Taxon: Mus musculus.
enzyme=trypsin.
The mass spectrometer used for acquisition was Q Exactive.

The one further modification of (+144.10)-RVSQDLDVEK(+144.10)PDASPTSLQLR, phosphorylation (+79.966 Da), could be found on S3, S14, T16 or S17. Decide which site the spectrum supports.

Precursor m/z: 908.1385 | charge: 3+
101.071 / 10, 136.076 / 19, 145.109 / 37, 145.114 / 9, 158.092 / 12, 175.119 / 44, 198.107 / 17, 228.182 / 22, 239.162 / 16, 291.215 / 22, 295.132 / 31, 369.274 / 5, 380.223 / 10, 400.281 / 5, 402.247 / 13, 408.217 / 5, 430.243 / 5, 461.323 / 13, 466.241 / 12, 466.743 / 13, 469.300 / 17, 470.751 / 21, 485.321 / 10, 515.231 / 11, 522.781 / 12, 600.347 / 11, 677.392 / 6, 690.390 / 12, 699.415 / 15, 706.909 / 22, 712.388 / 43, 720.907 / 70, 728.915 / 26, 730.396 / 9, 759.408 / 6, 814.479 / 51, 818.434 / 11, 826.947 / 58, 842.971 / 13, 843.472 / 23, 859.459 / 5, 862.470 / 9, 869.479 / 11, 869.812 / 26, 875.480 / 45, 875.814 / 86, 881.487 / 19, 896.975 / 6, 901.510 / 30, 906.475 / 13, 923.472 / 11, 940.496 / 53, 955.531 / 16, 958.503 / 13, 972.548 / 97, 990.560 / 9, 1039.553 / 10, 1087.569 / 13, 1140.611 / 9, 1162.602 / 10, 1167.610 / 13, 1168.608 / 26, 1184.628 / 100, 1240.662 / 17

The site is S3: (+144.10)-RVS(+79.97)QDLDVEK(+144.10)PDASPTSLQLR. Take y8 at 901.510, y9 at 972.548 and y11 at 1184.628: this evidence fits S3 and not S14. Fits S3, not T16: y7 at 814.479, y9 at 972.548 and y11 at 1184.628. y7 at 814.479, y9 at 972.548 and y11 at 1184.628 will fit S3 but will not fit S17.

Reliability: almost certain
Assignments: {"101.071": "imm. Q", "145.109": "whole tag", "158.092": "y1-NH3", "175.119": "y1", "400.281": "b2", "402.247": "internal EK(+144.10)", "469.300": "b3-H3PO4", "470.751": "b7-H3PO4²⁺", "699.415": "y6-H2O", "712.388": "b5-H3PO4", "720.907": "b10-H3PO4²⁺", "728.915": "y12²⁺", "814.479": "y7", "826.947": "b12-H3PO4²⁺", "842.971": "y14²⁺", "843.472": "y14²⁺ isotope", "862.470": "b13-H3PO4²⁺", "875.480": "precursor-H3PO4³⁺", "875.814": "precursor-H3PO4³⁺ isotope", "901.510": "y8", "940.496": "b7-H3PO4", "972.548": "y9", "1087.569": "y10", "1167.610": "y11-NH3", "1168.608": "b9-H3PO4", "1184.628": "y11"}